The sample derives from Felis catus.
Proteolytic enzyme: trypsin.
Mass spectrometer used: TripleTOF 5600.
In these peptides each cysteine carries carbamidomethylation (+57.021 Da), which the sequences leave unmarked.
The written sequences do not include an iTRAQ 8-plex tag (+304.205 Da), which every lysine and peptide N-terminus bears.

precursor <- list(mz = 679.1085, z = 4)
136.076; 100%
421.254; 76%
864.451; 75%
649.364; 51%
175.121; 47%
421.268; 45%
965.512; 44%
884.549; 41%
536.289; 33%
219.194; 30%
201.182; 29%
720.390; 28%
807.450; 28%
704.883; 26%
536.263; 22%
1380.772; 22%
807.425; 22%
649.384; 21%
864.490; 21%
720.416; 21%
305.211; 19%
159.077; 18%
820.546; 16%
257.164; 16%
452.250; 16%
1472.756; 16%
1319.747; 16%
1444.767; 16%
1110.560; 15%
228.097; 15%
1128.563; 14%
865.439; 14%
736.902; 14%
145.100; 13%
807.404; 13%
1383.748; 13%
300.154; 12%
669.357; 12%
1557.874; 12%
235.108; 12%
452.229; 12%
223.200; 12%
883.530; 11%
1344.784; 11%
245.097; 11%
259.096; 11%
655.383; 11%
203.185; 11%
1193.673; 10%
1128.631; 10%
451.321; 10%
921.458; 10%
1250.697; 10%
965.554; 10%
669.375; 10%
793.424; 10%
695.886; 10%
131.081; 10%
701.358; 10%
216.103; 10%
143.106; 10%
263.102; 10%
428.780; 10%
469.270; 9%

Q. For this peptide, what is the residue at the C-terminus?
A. Arginine (R)

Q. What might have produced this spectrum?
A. M[+15.9949]KPM[+15.9949]EGSALYTGSALDFVR, 99%

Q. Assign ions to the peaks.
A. 131.081 is internal-SA-CO, 136.076 is Imm-Y, 159.077 is internal-SA, 175.121 is y1, 235.108 is internal-DF-CO, 257.164 is y2-NH3, 263.102 is internal-DF, 300.154 is internal-ALD, 305.211 is cleaved tag, 421.254 is y3, 452.250 is b1, 536.289 is y4, 649.364 is y5, 701.358 is b7++, 720.416 is y6, 736.902 is b8++, 793.424 is b9++, 807.425 is y7, 820.546 is b2-CH4SO, 864.451 is y8, 884.549 is b2, 965.512 is y9, 1110.560 is y10-H2O, 1128.563 is y10, 1128.631 is b4, 1193.673 is b5-CH4SO, 1250.697 is b6-CH4SO, 1383.748 is b7-H2O, 1444.767 is a8, 1472.756 is b8

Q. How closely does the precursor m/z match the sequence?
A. The error is -1.0 ppm relative to the theoretical m/z of 679.1092.